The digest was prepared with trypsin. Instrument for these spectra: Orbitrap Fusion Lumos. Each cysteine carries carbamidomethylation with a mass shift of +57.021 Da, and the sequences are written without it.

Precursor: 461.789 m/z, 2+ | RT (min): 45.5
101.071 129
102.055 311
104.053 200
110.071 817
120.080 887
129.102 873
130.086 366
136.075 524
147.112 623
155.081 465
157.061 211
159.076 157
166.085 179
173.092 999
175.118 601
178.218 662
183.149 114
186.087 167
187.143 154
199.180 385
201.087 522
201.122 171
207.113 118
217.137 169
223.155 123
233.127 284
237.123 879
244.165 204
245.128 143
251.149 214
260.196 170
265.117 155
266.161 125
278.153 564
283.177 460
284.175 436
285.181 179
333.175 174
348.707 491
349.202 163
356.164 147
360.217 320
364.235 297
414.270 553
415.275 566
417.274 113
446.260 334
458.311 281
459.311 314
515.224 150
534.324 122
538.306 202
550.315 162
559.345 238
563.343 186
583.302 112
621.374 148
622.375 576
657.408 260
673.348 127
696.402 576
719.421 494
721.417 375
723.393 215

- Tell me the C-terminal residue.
  Lysine [K].

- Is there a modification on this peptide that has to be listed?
  No.

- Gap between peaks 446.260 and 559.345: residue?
  Here the gap is 113.085, a match for leucine or isoleucine (L/I) with its residue mass of 113.084.

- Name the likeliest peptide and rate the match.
  LIHLLGEK (0.98)

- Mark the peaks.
  immonium E (102.055) | immonium H (110.071) | y1-18 (129.102) | y1-17 (130.086) | y1 (147.112) | a2 (199.180) | y3 (333.175) | y6^2+ (348.707) | b3 (364.235) | y4 (446.260) | b4-18 (459.311) | y5 (559.345) | y6 (696.402)

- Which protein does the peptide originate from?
  Patatin-like phospholipase domain-containing protein 7 (PNPLA7, Q6ZV29), residues 689 to 696.

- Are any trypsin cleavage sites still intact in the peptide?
  None were missed.

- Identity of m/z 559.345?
  mz=559.345; ion=y5; description=the last 5 residues (LLGEK), charge 1+

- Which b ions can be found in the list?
  b3.